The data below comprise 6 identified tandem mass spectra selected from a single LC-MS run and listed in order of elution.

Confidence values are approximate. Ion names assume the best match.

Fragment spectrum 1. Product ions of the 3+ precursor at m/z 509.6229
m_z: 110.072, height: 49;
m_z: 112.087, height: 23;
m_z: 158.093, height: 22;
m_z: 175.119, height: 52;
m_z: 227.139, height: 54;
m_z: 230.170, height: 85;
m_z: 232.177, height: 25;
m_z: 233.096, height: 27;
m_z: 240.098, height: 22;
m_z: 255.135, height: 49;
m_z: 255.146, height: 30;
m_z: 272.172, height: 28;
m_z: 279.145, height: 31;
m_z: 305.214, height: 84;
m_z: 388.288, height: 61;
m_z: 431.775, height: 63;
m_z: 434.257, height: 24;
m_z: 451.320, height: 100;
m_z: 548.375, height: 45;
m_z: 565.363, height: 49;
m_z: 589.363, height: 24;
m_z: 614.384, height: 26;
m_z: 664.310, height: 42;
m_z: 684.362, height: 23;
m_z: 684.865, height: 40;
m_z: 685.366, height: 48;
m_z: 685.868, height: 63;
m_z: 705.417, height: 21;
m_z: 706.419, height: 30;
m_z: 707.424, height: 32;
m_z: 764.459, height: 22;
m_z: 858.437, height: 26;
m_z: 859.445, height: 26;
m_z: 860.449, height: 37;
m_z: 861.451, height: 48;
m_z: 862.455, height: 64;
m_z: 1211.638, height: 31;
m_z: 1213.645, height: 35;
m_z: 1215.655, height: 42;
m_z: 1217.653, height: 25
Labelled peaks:
112.09 → R-NH3 immonium
158.09 → y1-NH3
175.12 → y1
255.15 → y2-NH3
272.17 → y2
305.21 → intact tag
431.78 → y5++
434.26 → b1
664.31 → b3
Possible sequences:
* [TMTpro]-EDDTGK[TMTpro]PR via the M+1 peak - 98%

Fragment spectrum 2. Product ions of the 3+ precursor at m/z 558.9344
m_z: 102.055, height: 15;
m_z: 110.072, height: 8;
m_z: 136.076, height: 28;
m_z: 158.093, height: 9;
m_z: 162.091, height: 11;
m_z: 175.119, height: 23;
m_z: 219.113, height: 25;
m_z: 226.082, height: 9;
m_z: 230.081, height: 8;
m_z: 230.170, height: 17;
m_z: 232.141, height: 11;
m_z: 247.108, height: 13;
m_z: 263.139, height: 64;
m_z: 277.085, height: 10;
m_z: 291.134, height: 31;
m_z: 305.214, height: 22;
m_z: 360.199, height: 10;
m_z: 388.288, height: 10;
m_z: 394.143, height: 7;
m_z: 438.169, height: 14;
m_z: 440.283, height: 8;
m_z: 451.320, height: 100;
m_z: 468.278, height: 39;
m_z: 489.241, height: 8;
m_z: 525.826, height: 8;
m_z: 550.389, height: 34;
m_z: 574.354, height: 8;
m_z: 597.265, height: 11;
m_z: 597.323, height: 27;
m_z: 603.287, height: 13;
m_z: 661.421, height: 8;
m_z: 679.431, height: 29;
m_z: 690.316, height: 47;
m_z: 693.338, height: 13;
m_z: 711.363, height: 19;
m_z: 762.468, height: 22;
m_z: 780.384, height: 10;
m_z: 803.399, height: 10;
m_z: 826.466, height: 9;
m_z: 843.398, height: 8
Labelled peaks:
102.06 → E immonium
136.08 → Y immonium
158.09 → y1-NH3
175.12 → y1
232.14 → y2
305.21 → intact tag
360.20 → y3
440.28 → a1
468.28 → b1
489.24 → y4
597.32 → b2
603.29 → y5
690.32 → y6
711.36 → b3
803.40 → y7
Possible sequences:
* [TMTpro]-YENC[Carbamidomethyl]LSNEQGR via the M+1 peak - 99%

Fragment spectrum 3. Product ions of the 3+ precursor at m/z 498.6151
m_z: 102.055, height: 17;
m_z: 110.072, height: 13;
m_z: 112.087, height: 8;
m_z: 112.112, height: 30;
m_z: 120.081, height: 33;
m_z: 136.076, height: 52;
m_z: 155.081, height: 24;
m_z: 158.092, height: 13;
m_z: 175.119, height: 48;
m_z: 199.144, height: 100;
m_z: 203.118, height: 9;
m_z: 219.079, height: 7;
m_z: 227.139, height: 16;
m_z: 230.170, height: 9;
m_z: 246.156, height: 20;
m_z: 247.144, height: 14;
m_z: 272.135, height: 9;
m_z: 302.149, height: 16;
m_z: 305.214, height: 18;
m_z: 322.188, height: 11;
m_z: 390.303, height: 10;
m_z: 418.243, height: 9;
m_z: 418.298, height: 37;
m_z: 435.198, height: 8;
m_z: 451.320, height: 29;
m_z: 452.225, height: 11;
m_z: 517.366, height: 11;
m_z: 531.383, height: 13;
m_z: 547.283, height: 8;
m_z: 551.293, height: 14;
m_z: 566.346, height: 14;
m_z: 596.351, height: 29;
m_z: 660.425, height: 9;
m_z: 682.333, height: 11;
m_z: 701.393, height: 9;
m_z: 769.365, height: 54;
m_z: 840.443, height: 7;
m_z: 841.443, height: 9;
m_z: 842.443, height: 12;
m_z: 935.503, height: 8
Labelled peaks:
102.06 → E immonium
112.09 → R-NH3 immonium
158.09 → y1-NH3
175.12 → y1
246.16 → y2
305.21 → intact tag
390.30 → a1
418.24 → y4
418.30 → b1
531.38 → b2
547.28 → y5
660.43 → b3
Possible sequences:
* [TMTpro]-LLETGQEATAR via the M+1 peak - 99%

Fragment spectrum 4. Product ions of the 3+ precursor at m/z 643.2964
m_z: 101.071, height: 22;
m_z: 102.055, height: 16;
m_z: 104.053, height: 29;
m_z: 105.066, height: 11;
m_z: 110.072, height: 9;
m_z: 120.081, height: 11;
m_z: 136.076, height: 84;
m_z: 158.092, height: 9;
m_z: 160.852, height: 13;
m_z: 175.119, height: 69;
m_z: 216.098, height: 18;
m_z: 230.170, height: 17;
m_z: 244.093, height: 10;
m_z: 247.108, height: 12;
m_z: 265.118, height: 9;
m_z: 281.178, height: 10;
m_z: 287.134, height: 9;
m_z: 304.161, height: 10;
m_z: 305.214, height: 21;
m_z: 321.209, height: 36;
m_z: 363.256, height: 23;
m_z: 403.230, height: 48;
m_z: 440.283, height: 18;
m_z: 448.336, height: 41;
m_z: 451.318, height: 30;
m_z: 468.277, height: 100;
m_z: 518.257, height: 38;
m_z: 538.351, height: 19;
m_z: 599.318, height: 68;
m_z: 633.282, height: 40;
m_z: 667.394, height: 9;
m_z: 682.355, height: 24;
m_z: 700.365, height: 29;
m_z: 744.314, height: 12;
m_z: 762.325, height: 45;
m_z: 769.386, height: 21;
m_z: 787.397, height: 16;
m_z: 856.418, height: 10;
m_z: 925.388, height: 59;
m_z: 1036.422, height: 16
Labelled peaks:
101.07 → Q immonium
102.06 → E immonium
104.05 → M immonium
136.08 → Y immonium
158.09 → y1-NH3
175.12 → y1
216.10 → int(SQ)
287.13 → y2-NH3
304.16 → y2
305.21 → intact tag
403.23 → y3
440.28 → a1
468.28 → b1
518.26 → y4
599.32 → b2
633.28 → y5
682.36 → b3-H2O
700.37 → b3
744.31 → y6-H2O
762.33 → y6
769.39 → b4-H2O
787.40 → b4
856.42 → b5-H2O
925.39 → y7
1036.42 → y8-NH3
Possible sequences:
* [TMTpro]-YMTSSQYEDDVER via the M+1 peak - 99%

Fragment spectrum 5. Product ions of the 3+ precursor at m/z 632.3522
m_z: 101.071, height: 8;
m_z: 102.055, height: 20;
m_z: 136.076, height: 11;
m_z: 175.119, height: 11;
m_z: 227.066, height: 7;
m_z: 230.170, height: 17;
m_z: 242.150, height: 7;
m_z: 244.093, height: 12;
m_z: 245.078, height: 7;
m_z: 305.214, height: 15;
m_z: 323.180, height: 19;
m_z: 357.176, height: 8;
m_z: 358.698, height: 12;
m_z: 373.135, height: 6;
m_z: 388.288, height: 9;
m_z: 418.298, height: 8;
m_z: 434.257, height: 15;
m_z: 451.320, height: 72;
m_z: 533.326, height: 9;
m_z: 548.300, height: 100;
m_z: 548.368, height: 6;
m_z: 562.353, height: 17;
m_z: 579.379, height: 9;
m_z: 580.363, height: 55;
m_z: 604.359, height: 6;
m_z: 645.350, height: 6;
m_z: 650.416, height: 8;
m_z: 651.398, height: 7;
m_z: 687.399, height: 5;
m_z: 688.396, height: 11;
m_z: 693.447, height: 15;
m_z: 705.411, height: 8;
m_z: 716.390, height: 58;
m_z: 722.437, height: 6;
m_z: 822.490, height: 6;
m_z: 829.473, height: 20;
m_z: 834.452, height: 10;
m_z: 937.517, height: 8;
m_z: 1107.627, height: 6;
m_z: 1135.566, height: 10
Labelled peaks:
101.07 → Q immonium
102.06 → E immonium
227.07 → int(DE-H2O)
242.15 → int(LQ)
244.09 → int(QD)
245.08 → int(DE)
305.21 → intact tag
357.18 → int(LQD)
373.14 → int(QDE)
434.26 → b1
451.32 → y1
548.30 → b2
562.35 → y2-H2O
580.36 → y2
645.35 → b3
688.40 → a4
693.45 → y3
716.39 → b4
822.49 → y4
829.47 → b5
937.52 → y5
Possible sequences:
* [TMTpro]-ENPALQDEIEK[TMTpro] via the M+1 peak - 99%

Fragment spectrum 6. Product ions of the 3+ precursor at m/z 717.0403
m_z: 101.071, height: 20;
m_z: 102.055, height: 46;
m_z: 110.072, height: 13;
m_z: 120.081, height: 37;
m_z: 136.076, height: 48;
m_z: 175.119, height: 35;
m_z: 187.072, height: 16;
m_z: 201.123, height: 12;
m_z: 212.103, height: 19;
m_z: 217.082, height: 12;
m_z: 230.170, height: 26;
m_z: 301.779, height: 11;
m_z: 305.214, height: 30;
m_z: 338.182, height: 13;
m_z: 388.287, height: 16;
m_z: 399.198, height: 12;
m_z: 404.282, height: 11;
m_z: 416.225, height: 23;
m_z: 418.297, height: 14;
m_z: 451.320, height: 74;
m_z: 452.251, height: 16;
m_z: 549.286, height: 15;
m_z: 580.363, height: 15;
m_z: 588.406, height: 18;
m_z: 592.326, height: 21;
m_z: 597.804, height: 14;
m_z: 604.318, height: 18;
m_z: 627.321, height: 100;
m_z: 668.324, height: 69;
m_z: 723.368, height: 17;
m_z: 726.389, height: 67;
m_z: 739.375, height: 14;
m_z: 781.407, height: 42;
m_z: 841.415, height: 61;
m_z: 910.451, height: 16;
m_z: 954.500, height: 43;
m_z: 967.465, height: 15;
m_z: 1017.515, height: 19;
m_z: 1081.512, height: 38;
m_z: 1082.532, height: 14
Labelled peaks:
102.06 → E immonium
175.12 → y1
187.07 → int(EG)
212.10 → int(PN)
217.08 → int(TD)
305.21 → intact tag
399.20 → y4-NH3
416.23 → y4
452.25 → b1
627.32 → y6
668.32 → b3
726.39 → y7
781.41 → b4
841.42 → y8
910.45 → b5
954.50 → y9
967.47 → b6
1017.52 → b7-CH4SO
1081.51 → b7
Possible sequences:
* [TMTpro]-M[Oxidation]TDLEGNIIDVPNPSGR via the M+1 peak - 99%

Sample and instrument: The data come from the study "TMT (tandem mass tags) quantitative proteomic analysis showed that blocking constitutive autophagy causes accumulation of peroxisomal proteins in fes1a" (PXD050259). Organism of origin: Arabidopsis thaliana. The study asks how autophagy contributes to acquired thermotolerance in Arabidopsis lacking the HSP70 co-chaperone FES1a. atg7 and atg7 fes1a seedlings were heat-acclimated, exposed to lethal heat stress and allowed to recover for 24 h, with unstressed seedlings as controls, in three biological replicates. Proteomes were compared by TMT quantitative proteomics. Proteolysis was carried out with trypsin. Instrument: Q Exactive HF; fragmentation: HCD.